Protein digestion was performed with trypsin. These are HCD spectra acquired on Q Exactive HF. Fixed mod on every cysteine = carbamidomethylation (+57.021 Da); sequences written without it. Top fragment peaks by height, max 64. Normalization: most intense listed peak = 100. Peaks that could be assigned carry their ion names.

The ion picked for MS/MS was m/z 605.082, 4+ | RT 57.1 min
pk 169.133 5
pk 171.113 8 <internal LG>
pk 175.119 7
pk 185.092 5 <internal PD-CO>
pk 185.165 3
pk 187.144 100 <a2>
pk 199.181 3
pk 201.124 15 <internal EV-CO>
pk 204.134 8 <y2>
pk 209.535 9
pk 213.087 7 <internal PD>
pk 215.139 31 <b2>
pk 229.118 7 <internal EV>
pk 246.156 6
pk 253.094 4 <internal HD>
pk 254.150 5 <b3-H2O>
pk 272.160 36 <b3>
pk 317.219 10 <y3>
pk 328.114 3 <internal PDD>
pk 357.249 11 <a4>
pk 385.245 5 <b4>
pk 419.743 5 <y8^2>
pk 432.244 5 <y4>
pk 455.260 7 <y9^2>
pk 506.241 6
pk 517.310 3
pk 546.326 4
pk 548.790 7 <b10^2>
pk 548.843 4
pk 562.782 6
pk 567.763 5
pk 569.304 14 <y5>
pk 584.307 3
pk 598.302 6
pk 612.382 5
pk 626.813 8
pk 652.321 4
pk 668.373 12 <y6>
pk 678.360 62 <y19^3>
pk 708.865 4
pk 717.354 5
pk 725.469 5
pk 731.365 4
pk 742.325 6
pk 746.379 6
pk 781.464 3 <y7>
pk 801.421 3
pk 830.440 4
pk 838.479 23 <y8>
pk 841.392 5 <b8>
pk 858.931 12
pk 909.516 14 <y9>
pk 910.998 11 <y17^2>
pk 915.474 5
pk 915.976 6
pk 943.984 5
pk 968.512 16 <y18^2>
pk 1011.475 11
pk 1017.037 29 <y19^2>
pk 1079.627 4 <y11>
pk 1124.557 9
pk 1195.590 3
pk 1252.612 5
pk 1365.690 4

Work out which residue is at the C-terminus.
Lysine, symbol K.

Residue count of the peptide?
Residue count: 23.

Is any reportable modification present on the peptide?
Nope.

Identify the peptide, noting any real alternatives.
TLGLPDDEVRELGLAGLVHDIGK
P(correct): 0.99

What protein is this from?
HD-GYP domain-containing protein (E6A55_09725, A0AAE5ZCQ0), residues 178 to 200; the same sequence is also encoded elsewhere (other genes: 1).

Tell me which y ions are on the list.
y2, y3, y4, y5, y6, y7, y8, y9, y11, y17, y18 and y19.